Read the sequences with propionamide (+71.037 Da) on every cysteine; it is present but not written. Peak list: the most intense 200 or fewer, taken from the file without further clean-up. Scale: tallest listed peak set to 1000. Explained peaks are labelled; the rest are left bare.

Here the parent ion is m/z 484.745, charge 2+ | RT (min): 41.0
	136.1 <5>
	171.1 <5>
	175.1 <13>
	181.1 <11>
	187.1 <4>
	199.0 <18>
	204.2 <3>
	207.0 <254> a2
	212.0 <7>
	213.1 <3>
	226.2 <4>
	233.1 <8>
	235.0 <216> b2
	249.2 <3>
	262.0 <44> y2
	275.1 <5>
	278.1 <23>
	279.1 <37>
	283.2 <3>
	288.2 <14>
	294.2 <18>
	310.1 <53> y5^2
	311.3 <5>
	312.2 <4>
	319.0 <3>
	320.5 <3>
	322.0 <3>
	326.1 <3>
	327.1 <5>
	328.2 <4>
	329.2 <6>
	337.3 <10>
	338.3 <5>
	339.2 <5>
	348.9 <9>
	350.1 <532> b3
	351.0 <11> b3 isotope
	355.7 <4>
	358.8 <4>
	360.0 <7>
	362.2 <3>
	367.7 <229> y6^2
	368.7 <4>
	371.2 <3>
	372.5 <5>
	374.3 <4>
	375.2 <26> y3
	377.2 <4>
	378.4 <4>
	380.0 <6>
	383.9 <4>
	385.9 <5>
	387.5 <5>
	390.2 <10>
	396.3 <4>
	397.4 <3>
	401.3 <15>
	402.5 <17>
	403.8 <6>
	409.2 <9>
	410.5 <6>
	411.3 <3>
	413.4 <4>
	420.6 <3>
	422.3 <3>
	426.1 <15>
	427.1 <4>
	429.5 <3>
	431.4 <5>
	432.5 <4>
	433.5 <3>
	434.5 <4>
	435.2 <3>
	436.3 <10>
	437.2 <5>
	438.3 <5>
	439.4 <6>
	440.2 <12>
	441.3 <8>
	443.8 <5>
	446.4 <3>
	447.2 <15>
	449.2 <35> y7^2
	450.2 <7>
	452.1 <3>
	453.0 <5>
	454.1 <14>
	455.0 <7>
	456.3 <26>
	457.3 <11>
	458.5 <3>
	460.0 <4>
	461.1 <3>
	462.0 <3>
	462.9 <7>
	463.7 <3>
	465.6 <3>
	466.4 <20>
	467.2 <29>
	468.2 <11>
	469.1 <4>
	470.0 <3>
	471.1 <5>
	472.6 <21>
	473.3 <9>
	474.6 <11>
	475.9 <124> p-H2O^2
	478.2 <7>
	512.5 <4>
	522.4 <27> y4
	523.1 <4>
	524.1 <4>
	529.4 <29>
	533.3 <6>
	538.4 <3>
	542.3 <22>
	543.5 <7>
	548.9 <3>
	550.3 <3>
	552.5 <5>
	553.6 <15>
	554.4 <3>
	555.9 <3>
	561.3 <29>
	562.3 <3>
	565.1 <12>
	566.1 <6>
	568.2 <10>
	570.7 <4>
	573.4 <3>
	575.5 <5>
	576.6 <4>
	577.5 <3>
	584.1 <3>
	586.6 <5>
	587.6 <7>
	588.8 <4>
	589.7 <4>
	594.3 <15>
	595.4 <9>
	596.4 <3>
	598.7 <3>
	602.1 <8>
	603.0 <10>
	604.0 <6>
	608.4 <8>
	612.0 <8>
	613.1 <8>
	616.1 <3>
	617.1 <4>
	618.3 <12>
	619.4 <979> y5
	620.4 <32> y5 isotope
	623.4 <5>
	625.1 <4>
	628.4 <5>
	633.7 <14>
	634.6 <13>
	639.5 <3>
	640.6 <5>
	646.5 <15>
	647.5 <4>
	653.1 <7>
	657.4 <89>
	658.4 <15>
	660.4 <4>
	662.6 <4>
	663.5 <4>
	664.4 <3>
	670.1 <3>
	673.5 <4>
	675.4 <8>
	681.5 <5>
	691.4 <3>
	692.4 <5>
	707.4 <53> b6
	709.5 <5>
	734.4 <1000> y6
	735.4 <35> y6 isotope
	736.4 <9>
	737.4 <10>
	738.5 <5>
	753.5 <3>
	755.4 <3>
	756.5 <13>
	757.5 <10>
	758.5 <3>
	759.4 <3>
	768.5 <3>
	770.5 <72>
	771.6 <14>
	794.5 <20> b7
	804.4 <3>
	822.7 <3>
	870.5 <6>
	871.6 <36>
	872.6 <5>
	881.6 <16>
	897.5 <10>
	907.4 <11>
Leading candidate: AYDPFLSR (0.99)
Modifications: none | Theoretical neutral mass: 967.4763 Da | Share of listed intensity explained: 71% | Bond coverage: 7 of 7 | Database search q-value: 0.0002 | Residues the ladder does not order: none

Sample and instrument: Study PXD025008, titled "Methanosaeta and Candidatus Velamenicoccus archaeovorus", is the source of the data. Differential ultracentrifugation (10 000 S and 100 S), protein extraction, SDS-PAGE with 10 slices per lane, in-gel trypsin digestion, C18 ZipTip cleanup, Easy-nLC II nano-HPLC with LTQ Orbitrap Velos MS/MS. The sample: run type: fraction series; organism: Methanosaeta and Candidatus Velamenicoccus archaeovorus (enrichment culture); material: cells; medium: methanogenic medium with limonene as carbon source; extract: 10 000 S pellet (10kS cells); fraction: gel slice 04. The enzyme used for digestion was trypsin. Which instrument and fragmentation? LTQ Orbitrap Velos and CID. Fragment m/z values are accurate only to about 0.5.